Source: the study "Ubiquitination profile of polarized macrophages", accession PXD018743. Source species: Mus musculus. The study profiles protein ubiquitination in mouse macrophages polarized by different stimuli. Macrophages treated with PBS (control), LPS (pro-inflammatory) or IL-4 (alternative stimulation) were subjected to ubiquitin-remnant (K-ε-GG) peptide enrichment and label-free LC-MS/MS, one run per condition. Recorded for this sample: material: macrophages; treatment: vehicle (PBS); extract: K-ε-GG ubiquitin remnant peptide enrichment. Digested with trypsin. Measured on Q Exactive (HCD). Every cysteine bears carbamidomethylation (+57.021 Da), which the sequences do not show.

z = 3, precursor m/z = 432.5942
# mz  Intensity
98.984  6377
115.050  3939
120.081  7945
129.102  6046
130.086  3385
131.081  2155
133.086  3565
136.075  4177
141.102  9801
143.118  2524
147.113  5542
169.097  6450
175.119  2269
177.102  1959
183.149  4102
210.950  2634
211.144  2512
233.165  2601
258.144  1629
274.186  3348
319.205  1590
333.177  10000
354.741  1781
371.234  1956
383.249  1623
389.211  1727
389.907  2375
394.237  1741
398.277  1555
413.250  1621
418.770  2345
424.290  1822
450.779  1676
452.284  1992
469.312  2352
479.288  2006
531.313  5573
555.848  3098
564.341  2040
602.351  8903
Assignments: {"y1": 147.113, "y3": 333.177, "y5": 531.313, "y6": 602.351, "y8^2": 479.288, "y10^2": 564.341, "b2": 169.097, "b5": 452.284, "y1-H2O": 129.102, "y1-NH3": 130.086, "y2-H2O": 258.144, "a2": 141.102, "a5": 424.290, "int. PL-CO": 183.149, "int. PL": 211.144, "int. GLK[GG]": 413.250}
Possible identities:
* APLGLK[GG]AVVGEK (98%)
Mods: a diglycine remnant of ubiquitin on K6; Error: -0.1 ppm; Order not fixed by the main ion series: A1-P2, L3-G4, G10-E11